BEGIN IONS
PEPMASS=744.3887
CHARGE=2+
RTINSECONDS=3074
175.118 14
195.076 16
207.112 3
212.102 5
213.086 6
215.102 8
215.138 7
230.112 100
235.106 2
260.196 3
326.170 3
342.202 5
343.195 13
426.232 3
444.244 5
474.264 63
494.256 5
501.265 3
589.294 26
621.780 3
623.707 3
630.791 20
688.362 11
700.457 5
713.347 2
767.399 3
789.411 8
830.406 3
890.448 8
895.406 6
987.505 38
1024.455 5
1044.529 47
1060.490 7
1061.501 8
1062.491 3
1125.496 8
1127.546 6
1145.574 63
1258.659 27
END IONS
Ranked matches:
* TQITGPTTVN[Deamidated]GLER, 99%
Calculated mass: 1486.7627 Da
Error: +0.1 ppm
Share of listed intensity explained: 81%
Bond coverage: 10 of 13
Protein match: CMRF35-like molecule 1 (CD300LF, Q8TDQ1)
Measured neutral mass: 1486.763 Da
Peak assignments: 175.118 -> y1+, 212.102 -> b2-H2O+, 213.086 -> b2-NH3+, 215.102 -> internal-VN[Deamidated], 215.138 -> internal-IT, 230.112 -> b2+, 326.170 -> b3-NH3+, 343.195 -> b3+, 426.232 -> b4-H2O+, 444.244 -> b4+, 474.264 -> y4+, 494.256 -> y9++, 501.265 -> b5+, 589.294 -> y5+, 688.362 -> y6+, 789.411 -> y7+, 890.448 -> y8+, 987.505 -> y9+, 1044.529 -> y10+, 1145.574 -> y11+, 1258.659 -> y12+

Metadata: The sample comes from Homo sapiens. Experimental condition: material: monocyte culture supernatant (secretome); method: SDS-PAGE in-gel digest, nanoLC-MS/MS Q Exactive HCD, label-free. MS/MS fragmentation: HCD.